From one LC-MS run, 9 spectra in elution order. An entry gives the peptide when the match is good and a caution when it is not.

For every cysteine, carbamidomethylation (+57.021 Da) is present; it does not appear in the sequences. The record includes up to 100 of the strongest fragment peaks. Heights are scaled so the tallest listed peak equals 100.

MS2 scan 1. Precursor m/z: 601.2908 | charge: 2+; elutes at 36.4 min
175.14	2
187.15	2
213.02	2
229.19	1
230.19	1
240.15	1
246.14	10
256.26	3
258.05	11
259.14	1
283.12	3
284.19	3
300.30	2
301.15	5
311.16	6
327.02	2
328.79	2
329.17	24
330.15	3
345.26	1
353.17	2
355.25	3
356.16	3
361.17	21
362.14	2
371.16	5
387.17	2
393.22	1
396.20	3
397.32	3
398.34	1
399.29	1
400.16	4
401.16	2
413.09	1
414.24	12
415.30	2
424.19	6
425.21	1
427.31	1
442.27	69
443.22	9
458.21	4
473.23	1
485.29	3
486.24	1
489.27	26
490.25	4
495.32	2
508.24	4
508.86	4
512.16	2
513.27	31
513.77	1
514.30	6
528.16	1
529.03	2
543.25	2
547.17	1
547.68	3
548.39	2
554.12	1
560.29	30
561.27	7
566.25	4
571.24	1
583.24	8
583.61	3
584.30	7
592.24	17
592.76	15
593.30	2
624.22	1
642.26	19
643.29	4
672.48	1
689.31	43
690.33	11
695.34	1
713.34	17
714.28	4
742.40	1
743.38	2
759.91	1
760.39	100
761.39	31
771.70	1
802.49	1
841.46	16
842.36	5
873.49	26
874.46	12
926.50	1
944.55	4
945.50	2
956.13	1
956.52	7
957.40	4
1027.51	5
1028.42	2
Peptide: ADAAIAEAQDAR
Confidence: secure, 99%
Theoretical neutral mass: 1200.5735 Da | Order taken from the database: A1-D2
Labelled peaks:
- y7, 760.39
- b5, 442.27
- y6, 689.31
- y7 iso1, 761.39
- b6, 513.27
- y5, 560.29
- y8, 873.49
- y4, 489.27
- b4, 329.17
- y3, 361.17
- b7, 642.26
- b8, 713.34
- precursor-18^2, 592.24
- b9, 841.46
- y8 iso1, 874.46
- a5, 414.24
- y6 iso1, 690.33
- b3, 258.05
- y2, 246.14
- b5 iso1, 443.22
- b10, 956.52
- y5 iso1, 561.27
- b5-18, 424.19
- b4-18, 311.16
- b11, 1027.51
- b9 iso1, 842.36
- a4, 301.15
- b7 iso1, 643.29
- y4 iso1, 490.25
- y9, 944.55
- b10 iso1, 957.40
- b8 iso1, 714.28
- y10^2, 508.24
- a6, 485.29
- b6-18, 495.32
- y9 iso1, 945.50
- y7-17, 743.38
- y3 iso1, 362.14
- b11 iso1, 1028.42
- b5-18 iso1, 425.21

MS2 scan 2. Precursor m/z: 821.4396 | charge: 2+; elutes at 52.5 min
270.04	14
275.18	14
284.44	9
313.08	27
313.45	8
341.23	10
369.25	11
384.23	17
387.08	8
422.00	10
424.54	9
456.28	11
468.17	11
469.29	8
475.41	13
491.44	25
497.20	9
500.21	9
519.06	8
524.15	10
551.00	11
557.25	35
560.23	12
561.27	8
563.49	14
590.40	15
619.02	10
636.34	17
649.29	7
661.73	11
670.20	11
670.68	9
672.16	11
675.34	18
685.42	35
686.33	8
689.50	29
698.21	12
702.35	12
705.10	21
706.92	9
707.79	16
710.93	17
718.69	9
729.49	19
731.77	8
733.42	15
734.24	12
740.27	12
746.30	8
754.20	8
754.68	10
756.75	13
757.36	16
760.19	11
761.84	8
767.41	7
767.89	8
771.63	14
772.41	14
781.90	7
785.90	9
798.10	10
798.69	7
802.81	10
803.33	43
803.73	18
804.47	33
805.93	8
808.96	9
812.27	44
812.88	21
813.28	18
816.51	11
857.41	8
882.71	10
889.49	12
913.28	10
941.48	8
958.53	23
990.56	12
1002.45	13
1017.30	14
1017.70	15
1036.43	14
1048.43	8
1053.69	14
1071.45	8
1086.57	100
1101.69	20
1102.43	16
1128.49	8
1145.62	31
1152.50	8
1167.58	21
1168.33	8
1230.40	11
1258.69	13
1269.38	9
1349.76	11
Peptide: LAAQIQQEAVDAEKK
Confidence: secure, 99%
Theoretical neutral mass: 1640.8733 Da | Order taken from the database: L1-A2, A3-Q4, E8-A9, A12-E13
Labelled peaks:
- precursor-18^2, 812.27
- y10, 1145.62
- y6, 689.50
- b11, 1167.58
- y13^2, 729.49
- b4, 384.23
- y9, 1017.70
- y5, 590.40
- y2, 275.18
- y11, 1258.69
- y4, 475.41
- y8, 889.49
- b13-18, 1349.76
- b5, 497.20

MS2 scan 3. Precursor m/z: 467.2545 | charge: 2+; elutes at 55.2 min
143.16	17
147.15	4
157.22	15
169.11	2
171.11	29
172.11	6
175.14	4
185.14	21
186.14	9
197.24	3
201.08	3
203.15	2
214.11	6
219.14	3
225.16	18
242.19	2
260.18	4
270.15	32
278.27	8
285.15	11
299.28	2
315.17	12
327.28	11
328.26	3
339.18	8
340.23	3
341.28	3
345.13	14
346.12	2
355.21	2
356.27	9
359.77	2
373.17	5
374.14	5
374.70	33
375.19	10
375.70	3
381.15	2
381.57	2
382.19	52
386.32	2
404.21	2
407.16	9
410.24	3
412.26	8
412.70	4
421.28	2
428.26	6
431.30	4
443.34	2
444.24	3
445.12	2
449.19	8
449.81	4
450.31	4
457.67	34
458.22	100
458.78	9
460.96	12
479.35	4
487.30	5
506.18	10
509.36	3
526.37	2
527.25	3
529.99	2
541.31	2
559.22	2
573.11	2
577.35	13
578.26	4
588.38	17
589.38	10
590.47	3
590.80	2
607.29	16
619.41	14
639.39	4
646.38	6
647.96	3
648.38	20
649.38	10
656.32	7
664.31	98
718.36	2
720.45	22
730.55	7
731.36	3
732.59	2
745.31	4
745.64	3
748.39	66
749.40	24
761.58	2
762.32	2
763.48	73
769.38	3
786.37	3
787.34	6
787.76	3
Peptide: GLVGTVEMK
Confidence: secure, 99%
Theoretical neutral mass: 932.5001 Da | Order taken from the database: G1-L2
Labelled peaks:
- precursor-18^2, 458.22
- y6, 664.31
- y7, 763.48
- y7^2, 382.19
- b3, 270.15
- b2, 171.11
- a2, 143.16
- y5, 607.29
- b4, 327.28
- y4, 506.18
- y3, 407.16
- b7, 656.32
- b8, 787.34
- b5, 428.26
- y1, 147.15
- y2-18, 260.18
- b6-18, 509.36
- b6, 527.25
- b8-18, 769.38
- b5-18, 410.24
- a3, 242.19

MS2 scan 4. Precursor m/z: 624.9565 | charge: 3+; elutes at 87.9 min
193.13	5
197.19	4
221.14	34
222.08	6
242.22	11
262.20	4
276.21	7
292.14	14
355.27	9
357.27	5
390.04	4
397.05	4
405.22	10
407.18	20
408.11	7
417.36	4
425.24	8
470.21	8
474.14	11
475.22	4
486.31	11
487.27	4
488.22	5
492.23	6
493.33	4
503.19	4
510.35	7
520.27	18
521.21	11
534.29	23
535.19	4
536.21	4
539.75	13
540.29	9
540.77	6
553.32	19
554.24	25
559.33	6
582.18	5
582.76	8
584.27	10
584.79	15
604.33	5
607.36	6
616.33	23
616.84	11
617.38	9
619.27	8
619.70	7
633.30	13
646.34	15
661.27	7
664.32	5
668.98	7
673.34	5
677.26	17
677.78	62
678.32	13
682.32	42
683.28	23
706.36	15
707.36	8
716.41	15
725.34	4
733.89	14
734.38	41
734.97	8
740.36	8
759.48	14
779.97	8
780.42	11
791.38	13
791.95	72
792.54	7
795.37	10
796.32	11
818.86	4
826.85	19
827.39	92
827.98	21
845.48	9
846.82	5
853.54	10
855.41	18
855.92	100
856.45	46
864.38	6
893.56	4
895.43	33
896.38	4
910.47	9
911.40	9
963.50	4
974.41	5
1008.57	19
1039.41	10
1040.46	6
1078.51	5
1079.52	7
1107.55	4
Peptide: YGADLWKEDIEQYDK
Confidence: secure, 99%
Theoretical neutral mass: 1871.8578 Da | Order taken from the database: Y1-G2, D14-K15
Labelled peaks:
- y13^2, 827.39
- y10^2, 677.78
- y5, 682.32
- b2, 221.14
- y5 iso1, 683.28
- b4, 407.18
- y4, 553.32
- b5 or y8^2, 520.27
- b6, 706.36
- y11^2, 733.89
- b3, 292.14
- y12^2, 791.38
- b9^2, 539.75
- y9^2, 584.27
- y6, 795.37
- y8, 1039.41
- y7, 910.47
- y3, 425.24
- precursor-18^3, 619.27
- b6 iso1, 707.36
- b4 iso1, 408.11
- a5, 492.23
- y8 iso1, 1040.46
- b9, 1078.51
- y5-18, 664.32
- a2, 193.13
- y2, 262.20
- b8, 963.50

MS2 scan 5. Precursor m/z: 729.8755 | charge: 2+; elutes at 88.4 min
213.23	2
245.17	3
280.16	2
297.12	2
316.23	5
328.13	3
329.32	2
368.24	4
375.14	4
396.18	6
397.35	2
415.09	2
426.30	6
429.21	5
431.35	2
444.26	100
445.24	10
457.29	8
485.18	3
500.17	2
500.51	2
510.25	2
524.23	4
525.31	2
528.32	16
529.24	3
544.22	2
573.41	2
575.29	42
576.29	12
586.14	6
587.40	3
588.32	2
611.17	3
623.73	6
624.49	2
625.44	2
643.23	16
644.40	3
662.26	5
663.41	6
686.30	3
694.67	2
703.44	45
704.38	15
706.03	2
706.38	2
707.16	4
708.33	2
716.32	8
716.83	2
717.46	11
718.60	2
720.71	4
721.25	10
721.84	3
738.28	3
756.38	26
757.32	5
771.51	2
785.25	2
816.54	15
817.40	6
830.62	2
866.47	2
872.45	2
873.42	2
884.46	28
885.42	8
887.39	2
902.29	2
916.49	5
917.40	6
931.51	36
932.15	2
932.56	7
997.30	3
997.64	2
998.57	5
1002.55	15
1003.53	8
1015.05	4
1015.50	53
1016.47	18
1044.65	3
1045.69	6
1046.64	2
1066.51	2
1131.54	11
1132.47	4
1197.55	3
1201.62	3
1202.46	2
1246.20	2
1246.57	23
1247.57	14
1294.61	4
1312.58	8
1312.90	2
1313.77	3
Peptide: VLDEADIQMPSIK
Confidence: secure, 99%
Theoretical neutral mass: 1457.7436 Da | Order taken from the database: V1-L2, P10-I12
Labelled peaks:
- y4, 444.26
- b9, 1015.50
- y6, 703.44
- y5, 575.29
- y8, 931.51
- b8, 884.46
- b7, 756.38
- y11, 1246.57
- b9 iso1, 1016.47
- b5, 528.32
- b6, 643.23
- y9, 1002.55
- y6 iso1, 704.38
- y7, 816.54
- y11 iso1, 1247.57
- y5 iso1, 576.29
- y10, 1131.54
- y4 iso1, 445.24
- b4, 457.29
- b8 iso1, 885.42
- y9 iso1, 1003.53
- b12, 1312.58
- y7 iso1, 817.40
- y4-18, 426.30
- b9-17, 998.57
- a4, 429.21
- b7 iso1, 757.32
- y10 iso1, 1132.47
- b12-18, 1294.61
- b5 iso1, 529.24
- b7-18, 738.28
- b6 iso1, 644.40
- b3, 328.13
- b8-18, 866.47
- b5-18, 510.25

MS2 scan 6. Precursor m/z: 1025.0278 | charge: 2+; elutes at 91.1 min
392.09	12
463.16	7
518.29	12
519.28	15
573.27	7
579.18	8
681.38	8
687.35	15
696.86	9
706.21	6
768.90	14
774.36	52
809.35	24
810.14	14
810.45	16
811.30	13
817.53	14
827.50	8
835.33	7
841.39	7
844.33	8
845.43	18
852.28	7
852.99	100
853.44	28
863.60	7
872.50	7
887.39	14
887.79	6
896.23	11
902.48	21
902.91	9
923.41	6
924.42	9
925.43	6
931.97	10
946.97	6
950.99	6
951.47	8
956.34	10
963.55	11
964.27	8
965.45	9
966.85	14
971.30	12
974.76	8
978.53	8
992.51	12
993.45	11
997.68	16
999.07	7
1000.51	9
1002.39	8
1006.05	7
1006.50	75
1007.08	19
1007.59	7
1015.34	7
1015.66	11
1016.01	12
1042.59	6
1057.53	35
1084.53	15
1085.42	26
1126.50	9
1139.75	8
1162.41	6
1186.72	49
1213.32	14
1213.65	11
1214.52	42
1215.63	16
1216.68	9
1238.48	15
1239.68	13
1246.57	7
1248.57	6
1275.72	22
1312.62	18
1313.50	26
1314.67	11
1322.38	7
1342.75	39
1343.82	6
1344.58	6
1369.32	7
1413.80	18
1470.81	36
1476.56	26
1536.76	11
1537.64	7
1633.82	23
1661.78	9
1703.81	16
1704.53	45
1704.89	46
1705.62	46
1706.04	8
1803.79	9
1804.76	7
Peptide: VSTQYGAGVEGLLSNNAIQK
Confidence: secure, 99%
Theoretical neutral mass: 2048.0538 Da | Order taken from the database: V1-S2, T3-Q4, G8-V9, N16-A17, I18-K20
Labelled peaks:
- y7, 774.36
- y11, 1186.72
- y13, 1342.75
- y15, 1470.81
- y10, 1057.53
- b15, 1476.56
- y16, 1633.82
- b13, 1275.72
- y14, 1413.80
- b9-18, 845.43
- y6, 687.35
- y8, 887.39
- y16^2, 817.53
- precursor-18^2, 1016.01
- b10, 992.51
- y18^2, 931.97
- y9, 1000.51
- b17, 1661.78
- b5, 579.18
- a9, 835.33
- y17-18^2, 872.50
- y5, 573.27
- b9, 863.60
- y13 iso1, 1343.82
- b12, 1162.41

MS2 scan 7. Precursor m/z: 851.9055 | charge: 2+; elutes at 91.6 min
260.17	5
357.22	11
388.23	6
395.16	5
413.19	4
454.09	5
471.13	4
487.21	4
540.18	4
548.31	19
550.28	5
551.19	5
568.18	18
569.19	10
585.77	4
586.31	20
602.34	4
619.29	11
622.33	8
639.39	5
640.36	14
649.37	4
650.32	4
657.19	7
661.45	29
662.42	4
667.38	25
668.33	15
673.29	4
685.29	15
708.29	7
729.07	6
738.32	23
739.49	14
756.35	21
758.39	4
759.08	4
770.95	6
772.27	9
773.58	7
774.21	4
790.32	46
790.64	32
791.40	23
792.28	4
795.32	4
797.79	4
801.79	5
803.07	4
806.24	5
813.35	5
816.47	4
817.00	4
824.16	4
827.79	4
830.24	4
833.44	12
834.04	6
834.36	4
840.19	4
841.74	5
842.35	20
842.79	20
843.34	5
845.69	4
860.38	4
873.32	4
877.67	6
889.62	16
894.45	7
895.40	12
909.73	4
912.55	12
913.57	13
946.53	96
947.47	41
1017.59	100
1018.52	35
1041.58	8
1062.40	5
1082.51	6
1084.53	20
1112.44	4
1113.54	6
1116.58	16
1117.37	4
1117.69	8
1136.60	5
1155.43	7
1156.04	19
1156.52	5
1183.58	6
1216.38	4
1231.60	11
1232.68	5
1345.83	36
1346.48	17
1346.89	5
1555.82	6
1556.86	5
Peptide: LYDQVYEGCAFPLK
Confidence: favoured, 70%
Labelled peaks:
- precursor-18^2, 842.79
- y9, 1084.53
- b11, 1346.48
- b5, 619.29
- y3, 357.22
- b7-17, 894.45
- y10, 1183.58
- y2, 260.17
- y4-17, 487.21
- b5-17, 602.34

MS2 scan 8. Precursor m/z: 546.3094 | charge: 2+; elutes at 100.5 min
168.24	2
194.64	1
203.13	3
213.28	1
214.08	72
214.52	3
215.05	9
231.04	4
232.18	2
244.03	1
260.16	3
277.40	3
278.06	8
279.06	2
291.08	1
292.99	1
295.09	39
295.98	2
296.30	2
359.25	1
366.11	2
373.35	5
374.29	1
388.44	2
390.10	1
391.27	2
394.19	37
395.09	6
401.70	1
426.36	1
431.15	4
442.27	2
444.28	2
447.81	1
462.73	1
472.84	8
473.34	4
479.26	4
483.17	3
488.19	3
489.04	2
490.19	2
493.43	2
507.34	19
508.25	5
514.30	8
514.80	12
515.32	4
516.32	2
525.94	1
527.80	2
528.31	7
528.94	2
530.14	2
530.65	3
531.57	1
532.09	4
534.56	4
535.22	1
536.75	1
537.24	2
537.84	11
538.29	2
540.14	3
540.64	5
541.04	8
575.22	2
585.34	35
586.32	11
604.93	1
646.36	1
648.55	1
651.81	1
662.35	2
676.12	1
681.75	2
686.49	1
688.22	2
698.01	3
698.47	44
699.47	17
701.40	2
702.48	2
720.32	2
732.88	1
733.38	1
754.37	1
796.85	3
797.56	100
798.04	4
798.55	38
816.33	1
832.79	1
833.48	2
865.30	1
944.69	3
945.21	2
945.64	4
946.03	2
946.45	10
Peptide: FM(ox)VLPDILK
Confidence: secure, 99%
Theoretical neutral mass: 1090.6097 Da | Order taken from the database: P5-D6
Labelled peaks:
- y7, 797.56
- y6, 698.47
- b2, 295.09
- b3, 394.19
- y5, 585.34
- b4, 507.34
- y6 iso1, 699.47
- y8^2, 472.84
- b3 iso1, 395.09
- b4 iso1, 508.25
- y3, 373.35
- a4, 479.26
- b8, 945.64
- y2, 260.16
- y8, 944.69
- y3 iso1, 374.29

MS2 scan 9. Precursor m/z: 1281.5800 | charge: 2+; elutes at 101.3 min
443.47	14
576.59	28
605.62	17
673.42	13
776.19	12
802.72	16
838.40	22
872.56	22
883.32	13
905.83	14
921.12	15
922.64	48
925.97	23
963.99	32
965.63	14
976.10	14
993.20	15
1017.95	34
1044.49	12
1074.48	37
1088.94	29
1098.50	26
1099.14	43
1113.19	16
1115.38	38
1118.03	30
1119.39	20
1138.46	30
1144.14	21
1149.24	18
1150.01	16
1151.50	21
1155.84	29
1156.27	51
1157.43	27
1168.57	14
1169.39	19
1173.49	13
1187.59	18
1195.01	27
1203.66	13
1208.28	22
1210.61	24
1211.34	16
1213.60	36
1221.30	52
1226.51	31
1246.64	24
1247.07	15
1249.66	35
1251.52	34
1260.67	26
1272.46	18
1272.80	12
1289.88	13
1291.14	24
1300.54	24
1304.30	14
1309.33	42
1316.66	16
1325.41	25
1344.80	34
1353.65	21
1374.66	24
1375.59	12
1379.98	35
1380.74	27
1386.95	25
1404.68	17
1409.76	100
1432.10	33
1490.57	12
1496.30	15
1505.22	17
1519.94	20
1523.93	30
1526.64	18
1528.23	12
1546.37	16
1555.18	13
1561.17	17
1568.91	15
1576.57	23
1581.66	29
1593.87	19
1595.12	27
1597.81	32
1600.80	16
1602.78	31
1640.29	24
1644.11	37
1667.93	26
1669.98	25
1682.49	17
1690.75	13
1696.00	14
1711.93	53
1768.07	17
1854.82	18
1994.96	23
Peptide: DCTM(ox)VEVNPLAEDAEGNLIAADAK
Confidence: probable, 90%
Theoretical neutral mass: 2561.1625 Da | Order taken from the database: D1-C2, T3-V7, P9-A11, A14-E15, G16-K24
Labelled peaks:
- y17, 1711.93
- y16, 1597.81
- b11, 1246.64
- y9, 872.56
- y22^2, 1144.14
- y12, 1187.59
- precursor-18^2, 1272.46
- y13, 1316.66
- b15, 1690.75
- b9-18, 1044.49
- b13, 1490.57

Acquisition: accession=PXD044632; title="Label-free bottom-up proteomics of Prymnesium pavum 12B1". Sample organism: Prymnesium parvum. The sample: strain: 12B1; material: lyophilized cell pellet; extract: tryptic peptides (urea/SDS lysate). Digestion protease: trypsin. Instrument and fragmentation method: Orbitrap Fusion, CID. Low-resolution MS/MS; allow 0.5 m/z on fragment masses.